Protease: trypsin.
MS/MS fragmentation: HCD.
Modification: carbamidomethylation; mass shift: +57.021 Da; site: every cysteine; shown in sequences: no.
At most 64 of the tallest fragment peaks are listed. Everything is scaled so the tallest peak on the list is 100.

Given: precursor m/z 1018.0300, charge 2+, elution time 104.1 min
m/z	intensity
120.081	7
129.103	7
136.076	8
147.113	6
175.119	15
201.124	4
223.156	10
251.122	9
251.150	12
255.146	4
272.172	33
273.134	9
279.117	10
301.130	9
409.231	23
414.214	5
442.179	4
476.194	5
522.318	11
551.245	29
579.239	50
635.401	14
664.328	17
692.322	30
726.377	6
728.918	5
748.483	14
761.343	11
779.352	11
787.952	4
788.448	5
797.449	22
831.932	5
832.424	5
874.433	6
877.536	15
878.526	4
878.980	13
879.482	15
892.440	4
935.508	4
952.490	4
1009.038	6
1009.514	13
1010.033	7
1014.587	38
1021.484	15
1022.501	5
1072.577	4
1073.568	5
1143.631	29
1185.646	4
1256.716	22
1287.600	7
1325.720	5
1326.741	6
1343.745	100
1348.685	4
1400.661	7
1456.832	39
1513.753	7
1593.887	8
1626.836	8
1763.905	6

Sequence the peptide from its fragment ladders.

Precursor m/z 1018.0300 at 2+ works out to 2034.045 Da neutral mass.

y series read C-terminus first; origin at water plus a proton (19.018):
y1 175.119: +156.101 = R
y2 272.172: +97.053 = P
y3 409.231: +137.059 = H
y4 522.318: +113.087 = L/I
y5 635.401: +113.083 = L/I
y6 748.483: +113.082 = L/I
y7 877.536: +129.053 = E
y8 1014.587: +137.051 = H
y9 1143.631: +129.044 = E
y10 1256.716: +113.085 = L/I
y11 1343.745: +87.029 = S
y12 1456.832: +113.087 = L/I
y13 1593.887: +137.055 = H
End of the y ladder to MH+: 441.17 = a gap that this step does not resolve

b series, N-terminal residue first, counted from a proton (1.007):
b2 279.117: +278.110 = a gap (could be D + Y, or F + M, in either order)
b3 442.179: +163.062 = Y
b4 579.239: +137.060 = H
b5 692.322: +113.083 = L/I
b6 779.352: +87.030 = S
b7 892.440: +113.088 = L/I
b8 1021.484: +129.044 = E
b(n) 1400.661: +379.177 = a gap that this step does not resolve
b(n) 1513.753: +113.092 = L/I
b(n) 1626.836: +113.083 = L/I
b(n) 1763.905: +137.069 = H
From the last b ion to the whole peptide (MH+, less water): 253.14 = a gap (could be P + R, in either order)

Together the steps give <gap 278.110>YHLSLEHELLLHPR, with each open stretch written as its mass. Each L may be isoleucine.

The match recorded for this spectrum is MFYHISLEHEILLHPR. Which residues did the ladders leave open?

MF weighs 278.109, for the gap of 278.110.
Peptide mass: 2034.051 Da (calculated).

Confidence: confident
Identified fragments: 120.081 imm F | 136.076 imm Y | 175.119 y1 | 201.124 internal IS | 223.156 internal HI-CO | 251.122 a2 | 251.150 internal HI | 255.146 y2-NH3 | 272.172 y2 | 273.134 internal YH-CO | 279.117 b2 | 301.130 internal YH | 409.231 y3 | 414.214 internal YHI | 442.179 b3 | 522.318 y4 | 551.245 a4 | 579.239 b4 | 635.401 y5 | 664.328 a5 | 692.322 b5 | 728.918 y12 2+ | 748.483 y6 | 761.343 b6-H2O | 779.352 b6 | 788.448 y13-H2O 2+ | 797.449 y13 2+ | 874.433 b7-H2O | 877.536 y7 | 878.980 y14 2+ | 879.482 y14 2+ 13C | 892.440 b7 | 1009.038 precursor-H2O 2+ | 1009.514 precursor-NH3 2+ | 1014.587 y8 | 1021.484 b8 | 1143.631 y9 | 1256.716 y10 | 1343.745 y11 | 1400.661 b11 | 1456.832 y12 | 1513.753 b12 | 1593.887 y13 | 1626.836 b13 | 1763.905 b14